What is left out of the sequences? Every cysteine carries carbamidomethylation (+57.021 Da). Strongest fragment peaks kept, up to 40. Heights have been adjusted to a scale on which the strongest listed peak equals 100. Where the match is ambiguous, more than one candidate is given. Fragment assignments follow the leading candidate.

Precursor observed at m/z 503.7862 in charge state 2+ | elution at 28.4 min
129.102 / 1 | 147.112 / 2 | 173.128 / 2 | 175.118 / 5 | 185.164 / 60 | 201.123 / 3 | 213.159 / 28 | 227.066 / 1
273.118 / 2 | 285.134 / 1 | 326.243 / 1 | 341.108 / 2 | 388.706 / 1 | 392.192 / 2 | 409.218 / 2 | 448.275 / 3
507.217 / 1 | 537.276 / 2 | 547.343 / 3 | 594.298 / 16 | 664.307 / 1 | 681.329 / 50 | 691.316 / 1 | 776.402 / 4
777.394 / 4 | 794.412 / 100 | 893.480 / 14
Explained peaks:
- int(LS-CO), 173.128
- y1, 175.118
- a2, 185.164
- int(LS), 201.123
- b2, 213.159
- int(SGQ), 273.118
- b3, 326.243
- y7-H2O 2+, 388.706
- y3-NH3, 392.192
- y3, 409.218
- y4, 537.276
- y5, 594.298
- y6-NH3, 664.307
- y6, 681.329
- y7-H2O, 776.402
- y7-NH3, 777.394
- y7, 794.412
- y8, 893.480
Best match: IVLSGQYAR
ID confidence: 99%
Lower-ranked matches: none
Molecular formula: C45H75N13O13
Explained intensity: 95%
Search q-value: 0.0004
Protein match: TonB-dependent receptor, plug (Fjoh_1490, A5FJU2)
Organism: Flavobacterium johnsoniae
Stretches of unproven order: Y7-A8

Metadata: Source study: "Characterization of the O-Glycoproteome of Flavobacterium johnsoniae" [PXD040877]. The sample derives from Flavobacterium johnsoniae UW101. Sample conditions: strain: UW101; extract: SDS-PAGE gel bands, trypsin digest. Proteins were digested with trypsin. Instrument for these spectra: Orbitrap Fusion Lumos.